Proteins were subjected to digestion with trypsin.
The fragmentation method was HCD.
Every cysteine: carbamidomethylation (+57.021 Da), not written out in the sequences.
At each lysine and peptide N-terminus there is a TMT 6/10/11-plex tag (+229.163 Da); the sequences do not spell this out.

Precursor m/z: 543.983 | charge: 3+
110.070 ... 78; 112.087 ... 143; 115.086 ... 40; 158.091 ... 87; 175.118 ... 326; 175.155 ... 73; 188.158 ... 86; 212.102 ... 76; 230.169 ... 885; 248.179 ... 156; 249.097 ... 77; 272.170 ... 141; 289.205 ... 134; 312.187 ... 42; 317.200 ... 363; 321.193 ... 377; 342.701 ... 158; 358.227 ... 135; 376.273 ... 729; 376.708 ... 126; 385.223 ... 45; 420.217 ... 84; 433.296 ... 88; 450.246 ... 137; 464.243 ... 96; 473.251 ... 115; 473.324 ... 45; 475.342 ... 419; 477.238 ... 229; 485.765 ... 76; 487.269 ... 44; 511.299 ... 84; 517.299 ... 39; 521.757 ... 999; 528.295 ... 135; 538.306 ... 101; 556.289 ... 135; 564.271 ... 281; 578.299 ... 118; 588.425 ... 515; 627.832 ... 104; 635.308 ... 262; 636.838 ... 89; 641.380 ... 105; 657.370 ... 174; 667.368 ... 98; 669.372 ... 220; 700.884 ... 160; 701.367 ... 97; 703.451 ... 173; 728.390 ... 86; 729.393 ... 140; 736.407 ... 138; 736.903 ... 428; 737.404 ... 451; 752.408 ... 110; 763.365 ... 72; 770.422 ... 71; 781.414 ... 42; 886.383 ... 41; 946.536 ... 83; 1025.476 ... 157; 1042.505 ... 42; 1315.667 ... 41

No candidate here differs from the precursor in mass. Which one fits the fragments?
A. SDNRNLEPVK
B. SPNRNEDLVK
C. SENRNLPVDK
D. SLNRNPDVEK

Best fit: B

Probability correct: 99%
Ion assignments: b7++ (521.757) | cleaved tag (230.169) | y1 (376.273) | y3 (588.425) | y2 (475.342) | b1 (317.200) | y9++ (657.370) | y4 (703.451) | b4++ (342.701) | b7-NH3 (1025.476) | immonium R-NH3 (112.087) | b3 (528.295) | a1 (289.205) | b8++ (578.299) | b9++ (627.832) | p-NH3+++ (538.306) | b4-NH3 (667.368) | b6++ (464.243) | y6 (946.536) | internal PN (212.102) | b5-NH3 (781.414) | b7 (1042.505)